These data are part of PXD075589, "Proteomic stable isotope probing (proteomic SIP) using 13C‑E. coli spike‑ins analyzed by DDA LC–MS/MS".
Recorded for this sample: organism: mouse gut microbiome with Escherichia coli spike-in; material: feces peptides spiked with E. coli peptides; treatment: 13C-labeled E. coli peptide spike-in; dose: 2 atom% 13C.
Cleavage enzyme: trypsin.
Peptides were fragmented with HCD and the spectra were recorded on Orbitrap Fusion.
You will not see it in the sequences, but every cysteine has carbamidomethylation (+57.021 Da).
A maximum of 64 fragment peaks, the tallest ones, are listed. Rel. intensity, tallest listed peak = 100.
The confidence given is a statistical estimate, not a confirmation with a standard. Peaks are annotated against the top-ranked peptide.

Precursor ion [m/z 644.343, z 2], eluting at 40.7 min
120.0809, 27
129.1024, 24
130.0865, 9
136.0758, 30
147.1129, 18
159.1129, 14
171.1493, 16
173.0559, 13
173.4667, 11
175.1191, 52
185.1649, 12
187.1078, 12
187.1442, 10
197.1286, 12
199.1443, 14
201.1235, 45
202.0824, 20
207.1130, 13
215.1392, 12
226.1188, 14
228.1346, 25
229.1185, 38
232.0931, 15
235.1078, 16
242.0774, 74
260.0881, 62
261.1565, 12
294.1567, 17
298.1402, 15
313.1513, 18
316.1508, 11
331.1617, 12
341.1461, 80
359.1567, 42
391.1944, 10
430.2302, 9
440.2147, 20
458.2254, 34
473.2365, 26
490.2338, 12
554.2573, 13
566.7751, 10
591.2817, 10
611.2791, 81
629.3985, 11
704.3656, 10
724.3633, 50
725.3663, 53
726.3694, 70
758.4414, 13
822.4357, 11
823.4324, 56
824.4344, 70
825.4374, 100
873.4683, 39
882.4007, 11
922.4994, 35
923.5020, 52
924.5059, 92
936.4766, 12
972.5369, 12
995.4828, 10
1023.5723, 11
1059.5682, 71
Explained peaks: y1 = 175.12, a2 = 201.12, b2 = 229.12, b3-H2O = 298.14, b3 = 316.15, y5 = 629.40, y6 = 758.44, y7 = 873.47, y8 = 972.54, y9 = 1059.57
Match: VESVDEVEIIR
Match confidence: 0.99
Modifications: none | Molecular formula: C55H94N14O21 | Monoisotopic mass: 1286.6718 Da | Bond coverage: 6 of 10 | Observed mass: 1286.671 Da | Stretches of unproven order: V1-E2, V7-I10